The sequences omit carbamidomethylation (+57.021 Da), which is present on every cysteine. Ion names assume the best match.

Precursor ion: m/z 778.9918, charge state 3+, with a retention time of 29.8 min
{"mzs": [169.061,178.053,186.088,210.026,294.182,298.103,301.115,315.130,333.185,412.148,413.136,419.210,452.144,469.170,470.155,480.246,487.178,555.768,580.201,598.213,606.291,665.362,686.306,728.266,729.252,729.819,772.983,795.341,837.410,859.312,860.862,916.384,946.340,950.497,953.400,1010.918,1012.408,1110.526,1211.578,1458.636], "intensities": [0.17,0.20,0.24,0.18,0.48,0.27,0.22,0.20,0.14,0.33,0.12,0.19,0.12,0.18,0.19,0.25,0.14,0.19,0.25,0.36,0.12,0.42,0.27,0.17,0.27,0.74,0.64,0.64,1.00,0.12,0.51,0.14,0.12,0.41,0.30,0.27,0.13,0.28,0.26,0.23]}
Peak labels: y2 +FK at 294.182, y4 +GE at 480.246, y6 +GK at 665.362, y6++ at 333.185, y8 +GN(deam) at 837.410, y8++ at 419.210, y9 +L at 950.497, y10 +C at 1110.526, y10++ at 555.768, y11 +T at 1211.578, y11++ at 606.291, y12++ +C at 686.306, y13 +S at 1458.636, y13++ at 729.819, y14++ +M at 795.341, y15++ +M at 860.862, y17++ +GQ at 953.400, y18++ +N(deam) at 1010.918, b2 +QG at 186.088, b3 +E at 315.130, b5 +N(deam)G at 487.178, y16-NH3++ at 916.384, b2-NH3 at 169.061, b3-NH3 at 298.103, b4-H2O at 412.148, b5-H2O at 469.170, b5-NH3 at 470.155, b6-NH3 at 598.213, b7-H2O at 728.266, b7-NH3 at 729.252, b8-H2O at 859.312, b9-H2O at 946.340, precursor-H2O+++ at 772.983, internal-N(deam)GQ at 301.115
Possible peptides:
- QGEN(deam)GQMMSCTCLGN(deam)GKGEFK [0.98]
Formula: C92H147N27O36S4
Calculated mass: 2333.9385 Da
Bonds covered: 15 of 20
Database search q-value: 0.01
Protein match: Fibronectin (FN1, P02751)
Residues: 2358-2378
Stretches of unproven order: Q1-G2, G14-N15, G16-K17, G18-E19, F20-K21

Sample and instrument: Origin (species): Homo sapiens. Digest: trypsin. How were the ions fragmented? By HCD.